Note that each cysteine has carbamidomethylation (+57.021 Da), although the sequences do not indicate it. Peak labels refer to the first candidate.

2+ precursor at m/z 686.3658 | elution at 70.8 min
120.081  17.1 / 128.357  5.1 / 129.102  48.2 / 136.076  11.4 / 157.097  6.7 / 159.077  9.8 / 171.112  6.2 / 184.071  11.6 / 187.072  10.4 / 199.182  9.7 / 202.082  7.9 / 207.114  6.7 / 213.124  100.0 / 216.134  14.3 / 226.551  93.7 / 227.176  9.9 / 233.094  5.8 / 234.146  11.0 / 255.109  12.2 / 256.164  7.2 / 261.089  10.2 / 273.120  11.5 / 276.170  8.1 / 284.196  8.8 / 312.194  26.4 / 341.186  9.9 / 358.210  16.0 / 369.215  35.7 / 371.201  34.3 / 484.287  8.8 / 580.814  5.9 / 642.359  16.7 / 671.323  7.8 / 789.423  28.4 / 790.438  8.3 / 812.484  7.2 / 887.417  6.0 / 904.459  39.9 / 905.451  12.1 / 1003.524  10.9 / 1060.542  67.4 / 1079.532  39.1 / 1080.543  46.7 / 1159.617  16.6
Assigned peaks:
234.15,y_2
371.20,y_3
484.29,y_4
642.36,y_6
789.42,y_7
904.46,y_8
1003.52,y_9
1060.54,y_10
1159.62,y_11
213.12,b_2
312.19,b_3
369.22,b_4
129.10,y_1-H2O
216.13,y_2-H2O
887.42,y_8-NH3
284.20,a_3
157.10,VG internal
159.08,GT internal
256.16,VVG internal
120.08,immonium F
Suggested sequence: [+42.0106]-AVVGVDFGTLHSK - very strong, 99%
Theoretical neutral mass: 1370.7194 Da | Intensity explained: 58% | Bond coverage: 9 of 12 | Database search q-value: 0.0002

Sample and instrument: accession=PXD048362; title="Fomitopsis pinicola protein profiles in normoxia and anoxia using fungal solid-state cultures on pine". The origin of the sample is Fomitopsis pinicola. The protease used was trypsin. Note that the instrument was Orbitrap Exploris 480.